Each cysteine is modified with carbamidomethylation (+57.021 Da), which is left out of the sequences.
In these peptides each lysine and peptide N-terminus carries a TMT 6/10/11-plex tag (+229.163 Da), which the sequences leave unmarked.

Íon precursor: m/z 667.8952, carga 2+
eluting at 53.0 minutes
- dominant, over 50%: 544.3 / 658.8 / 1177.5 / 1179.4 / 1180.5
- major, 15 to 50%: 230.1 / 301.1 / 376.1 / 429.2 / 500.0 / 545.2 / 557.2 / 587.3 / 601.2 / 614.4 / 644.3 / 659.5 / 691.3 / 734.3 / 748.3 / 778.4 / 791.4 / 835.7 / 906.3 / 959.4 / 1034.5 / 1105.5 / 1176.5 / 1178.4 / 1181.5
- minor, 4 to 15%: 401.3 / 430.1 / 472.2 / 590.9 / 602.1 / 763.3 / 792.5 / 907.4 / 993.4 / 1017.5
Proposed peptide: AQAGSFPAK
ID confidence: 99%
Molecular formula: C55[13C]8H101N13[15N]2O16
Bond coverage: 6 of 8
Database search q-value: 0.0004
Organism: Mus musculus
Precursor neutral mass: 1333.776 Da
Matched peaks:
301.1	b(1)
376.1	y(1)
401.3	a(2)
429.2	b(2)
430.1	b(2) iso1
472.2	a(3)
544.3	y(3)
545.2	y(3) iso1
557.2	b(4)
644.3	b(5)
658.8	prec-H2O^2
691.3	y(4)
763.3	a(6)
778.4	y(5)
791.4	b(6)
792.5	b(6) iso1
906.3	y(7)
907.4	y(7) iso1
959.4	b(8)
1017.5	y(8)-NH3
1034.5	y(8)

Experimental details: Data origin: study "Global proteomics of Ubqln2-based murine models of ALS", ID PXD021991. The study covers Homo sapiens and Mus musculus. Conditions of this sample: material: hippocampus; tmt channels: Ubqln2 knockout and wild type littermates mixed; method: TMT10-plex SPS-MS3, Orbitrap Fusion; fraction: 10. For digestion, trypsin was used. Frag. method: CID. Fragment tolerance: 0.5 m/z.